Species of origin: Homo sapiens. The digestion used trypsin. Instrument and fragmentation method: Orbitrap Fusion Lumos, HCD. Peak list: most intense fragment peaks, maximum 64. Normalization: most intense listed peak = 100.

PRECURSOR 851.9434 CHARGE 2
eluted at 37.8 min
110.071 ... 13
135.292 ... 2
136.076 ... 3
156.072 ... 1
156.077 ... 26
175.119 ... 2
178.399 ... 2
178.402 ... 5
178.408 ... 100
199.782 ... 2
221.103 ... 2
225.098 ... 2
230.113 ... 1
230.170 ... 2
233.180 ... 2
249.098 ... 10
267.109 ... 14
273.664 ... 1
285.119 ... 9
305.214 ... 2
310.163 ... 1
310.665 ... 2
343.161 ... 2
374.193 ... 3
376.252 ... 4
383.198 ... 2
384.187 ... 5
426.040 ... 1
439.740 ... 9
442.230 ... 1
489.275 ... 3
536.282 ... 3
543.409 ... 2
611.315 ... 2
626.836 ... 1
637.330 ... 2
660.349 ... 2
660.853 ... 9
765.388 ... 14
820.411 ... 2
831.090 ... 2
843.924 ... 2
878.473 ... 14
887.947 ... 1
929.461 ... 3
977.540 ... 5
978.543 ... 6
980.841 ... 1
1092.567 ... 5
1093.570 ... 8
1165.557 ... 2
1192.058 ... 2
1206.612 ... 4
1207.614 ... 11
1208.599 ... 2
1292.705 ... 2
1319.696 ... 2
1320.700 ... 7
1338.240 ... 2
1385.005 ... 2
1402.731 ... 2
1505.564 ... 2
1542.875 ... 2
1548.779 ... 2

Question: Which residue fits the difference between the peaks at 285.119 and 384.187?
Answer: The separation is 99.068, consistent with valine (V) at residue mass 99.068.

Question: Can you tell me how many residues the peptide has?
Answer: 12 residues.

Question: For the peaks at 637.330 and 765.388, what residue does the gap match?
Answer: The match is glutamine (Q): gap 128.058, residue mass 128.059.

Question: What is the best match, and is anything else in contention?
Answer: {"[+304.2071]-AC[+57.0215]TQLVDNLVEH": 0.99}

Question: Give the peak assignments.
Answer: {"156.077": "y1", "267.109": "y2-H2O", "765.388": "b4", "878.473": "b5", "110.071": "Imm-H", "285.119": "y2", "978.543": "b6 isotope", "977.540": "b6", "1092.567": "b7", "384.187": "y3", "376.252": "b1", "1206.612": "b8", "536.282": "b2", "611.315": "y5", "637.330": "b3", "305.214": "whole tag", "1319.696": "b9", "343.161": "int(DNL)", "442.230": "int(LVDN)"}

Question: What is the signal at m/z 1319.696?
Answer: Ion: b9. m/z: 1319.696. Corresponds to the first 9 residues (ACTQLVDNL), charge 1+.

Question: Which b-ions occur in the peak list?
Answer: b1, b2, b3, b4, b5, b6, b7, b8 and b9.

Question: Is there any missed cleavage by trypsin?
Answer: There are none.

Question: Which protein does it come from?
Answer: Nipped-B-like protein (NIPBL, Q6KC79), residues 1970 to 1981.